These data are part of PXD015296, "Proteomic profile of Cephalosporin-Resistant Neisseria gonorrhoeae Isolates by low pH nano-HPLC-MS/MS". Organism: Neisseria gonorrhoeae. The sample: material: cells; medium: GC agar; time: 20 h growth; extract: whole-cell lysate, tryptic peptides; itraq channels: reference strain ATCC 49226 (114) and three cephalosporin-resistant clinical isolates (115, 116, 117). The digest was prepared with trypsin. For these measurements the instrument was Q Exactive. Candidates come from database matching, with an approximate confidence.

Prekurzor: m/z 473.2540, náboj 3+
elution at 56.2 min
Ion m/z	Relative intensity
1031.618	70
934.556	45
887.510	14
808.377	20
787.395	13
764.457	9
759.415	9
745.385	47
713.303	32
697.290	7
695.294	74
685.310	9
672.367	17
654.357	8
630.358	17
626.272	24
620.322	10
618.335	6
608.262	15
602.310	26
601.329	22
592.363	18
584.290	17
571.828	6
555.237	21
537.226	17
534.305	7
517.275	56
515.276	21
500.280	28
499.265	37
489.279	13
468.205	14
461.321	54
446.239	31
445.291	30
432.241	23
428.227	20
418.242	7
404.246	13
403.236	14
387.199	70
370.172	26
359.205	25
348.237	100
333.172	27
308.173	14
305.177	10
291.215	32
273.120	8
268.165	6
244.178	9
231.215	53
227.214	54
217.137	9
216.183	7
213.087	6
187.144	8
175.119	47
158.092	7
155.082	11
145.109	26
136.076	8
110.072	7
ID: [+144.1021]-YC[+57.0215]SASIMLGK[+144.1021], near certain
Calculated mass: 1416.7349 Da | Error: +3.7 ppm | Explained intensity: 32% | Bonds covered: 9 of 9 | Precursor neutral mass: 1416.740 Da | Residues the ladder does not order: none
Explained peaks:
136.076 → imm Y
145.109 → intact tag
291.215 → y(1)
308.173 → b(1)
348.237 → y(2)
461.321 → y(3)
468.205 → b(2)
537.226 → b(3)-H2O
555.237 → b(3)
592.363 → y(4)
608.262 → b(4)-H2O
626.272 → b(4)
685.310 → a(5)
695.294 → b(5)-H2O
713.303 → b(5)
808.377 → b(6)-H2O
Looks chimeric with: [+144.1021]-VDSALDATLPDR (3+, m/z 472.92): y(1) 175.119, b(2) 359.205, y(3) 387.199, b(3) 446.239, y(4) 500.280, b(4) 517.275, y(5) 601.329, b(5) 630.358, y(6) 672.367, b(6) 745.385, y(7) 787.395